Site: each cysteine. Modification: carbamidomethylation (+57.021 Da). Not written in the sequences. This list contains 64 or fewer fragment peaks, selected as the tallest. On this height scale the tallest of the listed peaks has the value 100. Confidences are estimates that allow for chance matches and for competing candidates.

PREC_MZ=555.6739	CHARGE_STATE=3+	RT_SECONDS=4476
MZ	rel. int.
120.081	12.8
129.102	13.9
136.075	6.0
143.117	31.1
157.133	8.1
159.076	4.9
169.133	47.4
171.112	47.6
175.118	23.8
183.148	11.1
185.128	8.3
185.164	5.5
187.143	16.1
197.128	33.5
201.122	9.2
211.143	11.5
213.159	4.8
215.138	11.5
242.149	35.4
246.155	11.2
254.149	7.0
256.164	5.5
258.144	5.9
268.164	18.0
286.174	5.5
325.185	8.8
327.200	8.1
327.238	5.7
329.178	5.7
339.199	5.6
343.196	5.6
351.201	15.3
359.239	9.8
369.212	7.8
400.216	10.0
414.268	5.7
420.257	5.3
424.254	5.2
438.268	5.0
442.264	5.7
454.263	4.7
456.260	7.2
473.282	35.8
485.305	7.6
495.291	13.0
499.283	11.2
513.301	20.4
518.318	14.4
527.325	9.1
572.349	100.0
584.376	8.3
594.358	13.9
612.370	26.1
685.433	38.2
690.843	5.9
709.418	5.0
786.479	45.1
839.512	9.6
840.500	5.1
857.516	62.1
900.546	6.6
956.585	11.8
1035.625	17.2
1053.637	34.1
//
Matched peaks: 175.12 is y1 | 246.16 is y2 | 359.24 is y3 | 473.28 is y4 | 572.35 is y5 | 685.43 is y6 | 786.48 is y7 | 857.52 is y8 | 956.59 is y9 | 1053.64 is y10 | 527.33 is y10++ | 171.11 is b2 | 242.15 is b3 | 513.30 is b6 | 612.37 is b7 | 709.42 is b8 | 839.51 is y8-H2O | 420.26 is y8-H2O++ | 1035.63 is y10-H2O | 518.32 is y10-H2O++ | 438.27 is b5-H2O | 495.29 is b6-H2O | 594.36 is b7-H2O | 143.12 is a2 | 485.31 is a6 | 584.38 is a7 | 157.13 is int. AL-CO | 159.08 is int. TG | 169.13 is int. VP-CO | 185.13 is int. AL | 185.16 is int. IV-CO | 187.14 is int. LT-CO | 197.13 is int. VP | 213.16 is int. IV | 215.14 is int. LT | 254.15 is int. GVP | 256.16 is int. AAL | 258.14 is int. TGV | 268.16 is int. PVA | 286.17 is int. ALT | 327.20 is int. IVN | 343.20 is int. ALTG | 369.21 is int. PVAT
Best hit: VAALTGVPVATIVNLAR, 99%
Modifications: none | Explained intensity: 83% | Backbone bonds with an ion: 13 of 16 | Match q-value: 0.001 | Residues the ladder does not order: V1-A2, L4-G6

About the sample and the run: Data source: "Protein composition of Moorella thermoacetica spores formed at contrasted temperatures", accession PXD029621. The specimen is from Moorella thermoacetica ATCC 39073. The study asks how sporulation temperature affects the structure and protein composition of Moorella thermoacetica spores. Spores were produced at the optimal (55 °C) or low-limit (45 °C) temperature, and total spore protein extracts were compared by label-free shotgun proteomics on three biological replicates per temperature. Experimental condition: strain: ATCC 39073; material: spores; treatment: sporulation at 55 °C; medium: meat liver agar; extract: total spore protein extract. Protease for the digest: trypsin. Setup: Exactive Plus, HCD.